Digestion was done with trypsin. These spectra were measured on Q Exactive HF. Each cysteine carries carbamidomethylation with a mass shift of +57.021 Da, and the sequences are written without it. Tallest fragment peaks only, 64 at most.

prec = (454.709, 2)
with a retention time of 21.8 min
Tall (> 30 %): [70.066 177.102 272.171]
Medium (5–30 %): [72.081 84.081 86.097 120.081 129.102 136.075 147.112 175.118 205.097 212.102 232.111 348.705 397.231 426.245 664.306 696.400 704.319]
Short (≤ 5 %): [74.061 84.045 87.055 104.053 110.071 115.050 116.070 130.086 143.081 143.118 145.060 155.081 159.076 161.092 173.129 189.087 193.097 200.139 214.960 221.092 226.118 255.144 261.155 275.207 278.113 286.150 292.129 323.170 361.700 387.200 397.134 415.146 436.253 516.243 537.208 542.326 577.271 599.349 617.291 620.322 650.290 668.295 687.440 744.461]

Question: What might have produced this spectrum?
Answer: GFSTEDPR
Chance of being right: 99%

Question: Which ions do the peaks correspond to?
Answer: 175.118 (y1) | 272.171 (y2) | 387.200 (y3) | 516.243 (y4) | 617.291 (y5) | 704.319 (y6) | 205.097 (b2) | 292.129 (b3) | 255.144 (y2-NH3) | 177.102 (a2) | 161.092 (int ST-CO) | 189.087 (int ST) | 70.066 (Imm-P) | 74.061 (Imm-T) | 84.045 (Imm-E-H2O) | 120.081 (Imm-F)